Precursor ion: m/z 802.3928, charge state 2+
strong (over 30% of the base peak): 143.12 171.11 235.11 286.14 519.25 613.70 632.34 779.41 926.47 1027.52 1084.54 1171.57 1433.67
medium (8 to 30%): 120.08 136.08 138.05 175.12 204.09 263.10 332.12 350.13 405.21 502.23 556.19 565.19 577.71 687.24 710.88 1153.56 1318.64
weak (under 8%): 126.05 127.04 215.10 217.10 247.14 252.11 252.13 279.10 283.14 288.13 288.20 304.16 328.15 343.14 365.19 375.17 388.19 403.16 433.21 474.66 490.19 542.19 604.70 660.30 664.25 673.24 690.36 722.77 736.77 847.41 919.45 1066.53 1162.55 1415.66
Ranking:
#1 AVDFSGTFFINTER (prob. 99%)
Mods: none; Chemical formula: C73H106N18O23; Precursor error: +2.0 ppm; Bond coverage: 12 of 13; Protein match: Thrombospondin-1 (THBS1, P07996); Residues: 1005-1018; Organism: Homo sapiens; Termini: one end was not made by the enzyme
Peak identities:
175.12  y1 +R
304.16  y2 +E
405.21  y3 +T
519.25  y4 +N
632.34  y5 +I
779.41  y6 +F
926.47  y7 +F
1027.52  y8 +T
1084.54  y9 +G
1171.57  y10 +S
1318.64  y11 +F
1433.67  y12 +D
171.11  b2 +AV
286.14  b3 +D
433.21  b4 +F
388.19  y3-17
1066.53  y9-18
1153.56  y10-18
1415.66  y12-18
502.23  b5-18
660.30  b7-18
143.12  a2
215.10  internal VD
217.10  internal FS-18
235.11  internal FS
263.10  internal DF
332.12  internal DFS-18
350.13  internal DFS
120.08  imm. F

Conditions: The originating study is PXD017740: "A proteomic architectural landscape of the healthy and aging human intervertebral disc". Sample: Homo sapiens. Spatial proteomics of human lumbar intervertebral discs from a young and an aged cadaver, sampling 11 locations (outer and inner annulus fibrosus, nucleus pulposus and transition zone) across three disc levels to build a reference proteome and describe age-related changes. Experimental condition: material: intervertebral disc; extract: 4M guanidine hydrochloride extract, tryptic peptides; fraction: high pH reversed-phase fraction 2. Enzyme used for proteolysis: trypsin. Instrument and fragmentation method: Orbitrap Fusion Lumos, HCD.